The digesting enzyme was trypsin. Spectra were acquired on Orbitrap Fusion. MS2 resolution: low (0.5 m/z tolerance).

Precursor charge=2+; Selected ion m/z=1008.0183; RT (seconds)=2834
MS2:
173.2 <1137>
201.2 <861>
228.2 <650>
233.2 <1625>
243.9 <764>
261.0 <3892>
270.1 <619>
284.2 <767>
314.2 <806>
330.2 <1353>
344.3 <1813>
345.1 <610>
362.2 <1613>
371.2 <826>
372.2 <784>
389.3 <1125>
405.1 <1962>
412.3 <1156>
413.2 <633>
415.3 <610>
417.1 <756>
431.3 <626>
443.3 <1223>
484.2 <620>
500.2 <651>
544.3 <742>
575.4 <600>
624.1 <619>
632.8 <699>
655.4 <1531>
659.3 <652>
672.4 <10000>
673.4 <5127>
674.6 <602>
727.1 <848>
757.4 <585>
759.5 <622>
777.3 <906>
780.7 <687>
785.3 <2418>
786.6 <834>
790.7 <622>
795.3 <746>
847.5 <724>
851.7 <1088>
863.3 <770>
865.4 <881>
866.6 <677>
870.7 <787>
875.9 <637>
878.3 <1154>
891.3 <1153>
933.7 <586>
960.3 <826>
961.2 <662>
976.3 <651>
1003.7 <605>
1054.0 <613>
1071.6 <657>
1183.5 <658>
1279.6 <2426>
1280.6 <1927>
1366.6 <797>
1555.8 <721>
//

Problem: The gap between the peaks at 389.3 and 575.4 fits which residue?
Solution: A gap of 186.1 fits tryptophan (W), residue mass 186.1.

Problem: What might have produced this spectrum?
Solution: IFTVSTSPSYFLPWQNK
Match probability: 99%

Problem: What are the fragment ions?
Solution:
233.2 a2
261.0 y2 or b2
344.3 b3-18
362.2 b3
371.2 y3-18
389.3 y3
443.3 b4-18
575.4 y4
655.4 y5-17
672.4 y5
673.4 y5 iso1
785.3 y6
878.3 y15^2+
1279.6 y10
1280.6 y10 iso1
1366.6 y11